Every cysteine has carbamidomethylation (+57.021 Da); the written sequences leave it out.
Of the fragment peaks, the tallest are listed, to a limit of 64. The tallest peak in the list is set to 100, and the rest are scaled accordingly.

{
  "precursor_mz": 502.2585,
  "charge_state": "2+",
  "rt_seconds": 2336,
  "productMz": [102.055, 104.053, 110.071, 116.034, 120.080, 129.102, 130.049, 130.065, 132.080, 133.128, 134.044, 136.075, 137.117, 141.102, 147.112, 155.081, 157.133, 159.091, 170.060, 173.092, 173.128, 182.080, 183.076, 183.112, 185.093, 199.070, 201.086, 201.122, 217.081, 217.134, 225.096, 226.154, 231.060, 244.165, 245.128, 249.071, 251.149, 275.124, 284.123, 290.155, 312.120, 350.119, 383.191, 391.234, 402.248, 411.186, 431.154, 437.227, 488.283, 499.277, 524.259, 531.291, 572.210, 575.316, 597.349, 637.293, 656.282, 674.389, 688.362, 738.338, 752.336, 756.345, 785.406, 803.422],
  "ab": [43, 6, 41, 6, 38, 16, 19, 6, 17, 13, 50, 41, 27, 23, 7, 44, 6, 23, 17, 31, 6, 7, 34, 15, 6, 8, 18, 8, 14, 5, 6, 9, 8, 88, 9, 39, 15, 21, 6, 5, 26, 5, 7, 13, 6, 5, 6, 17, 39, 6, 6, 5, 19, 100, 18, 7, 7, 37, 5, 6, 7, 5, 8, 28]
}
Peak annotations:
102.055: a1
120.080: imm(F)
129.102: y1-H2O
147.112: y1
173.092: a2
183.076: b2-H2O
185.093: int. SP
201.086: b2
217.134: int. PF-CO
226.154: y2-H2O
244.165: y2
245.128: int. PF
312.120: b3-H2O
391.234: y3
411.186: b4-H2O
488.283: y4
575.316: y5
674.389: y6
803.422: y7
Interpretation: EAEVSPFPK
Estimated probability: 0.99
Other possibilities: -
Modified residues: none | Theoretical neutral mass: 1002.5022 Da | Error: +0.2 ppm | Intensity explained: 46% | Protein match: Apolipoprotein B receptor (APOBR, Q0VD83) | Residues the ladder does not order: E1-A2

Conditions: The sample comes from Homo sapiens. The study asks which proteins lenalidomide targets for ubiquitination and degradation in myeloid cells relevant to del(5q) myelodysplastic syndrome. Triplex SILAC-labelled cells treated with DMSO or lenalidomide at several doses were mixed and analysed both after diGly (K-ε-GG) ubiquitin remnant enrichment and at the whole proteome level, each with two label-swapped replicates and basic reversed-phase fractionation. Experimental condition: extract: whole proteome; method: triplex SILAC (light/medium/heavy), basic reversed-phase fractionation, Q Exactive; silac mix: light lenalidomide 1 uM, medium lenalidomide 10 uM, heavy DMSO; fraction: 13. enzyme=trypsin. Frag. method: HCD.